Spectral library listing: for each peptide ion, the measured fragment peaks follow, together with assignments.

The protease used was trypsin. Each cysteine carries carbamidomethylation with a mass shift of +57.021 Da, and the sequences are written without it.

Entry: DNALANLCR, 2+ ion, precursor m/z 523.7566
79.124 2%
84.044 4%
84.081 14%
86.097 77% "imm L/I"
87.055 3% "imm N"
88.040 23% "a(1)"
106.651 2%
108.160 2%
112.087 2% "imm R-NH3"
120.081 25%
123.299 2%
129.102 24%
130.087 3%
133.043 2% "imm C(cam)"
136.076 4%
143.045 3%
157.133 21% "internal AL-CO"
158.093 2% "y(1)-NH3"
175.119 14% "y(1)"
185.056 15%
185.092 7%
185.129 20% "internal AL"
186.088 4% "internal NA"
195.041 3%
202.083 10% "a(2)"
210.915 2%
212.066 12% "b(2)-H2O"
213.051 9% "b(2)-NH3"
213.087 3%
230.077 100% "b(2)"
230.100 4%
233.165 9%
244.167 8%
256.093 11%
273.118 4% "a(3)"
276.171 4%
282.108 4%
282.138 2%
284.086 4% "b(3)-NH3"
287.177 3%
299.171 4% "internal NAL"
300.119 3%
301.114 46% "b(3)"
318.122 3% "y(2)-NH3"
332.196 5%
335.150 11% "y(2)"
351.166 3%
369.175 16%
402.280 4%
414.199 2% "b(4)"
448.234 12% "y(3)"
456.806 2%
474.268 3%
532.325 3%
562.276 28% "y(4)"
602.362 23%
616.285 4% "y(5)-NH3"
632.402 3%
633.314 92% "y(5)"
645.269 2%
696.366 2%
715.441 8%
746.397 37% "y(6)"
817.435 20% "y(7)"
862.507 3%
896.582 2%
977.190 2%
Confidence in the match: very high, 99%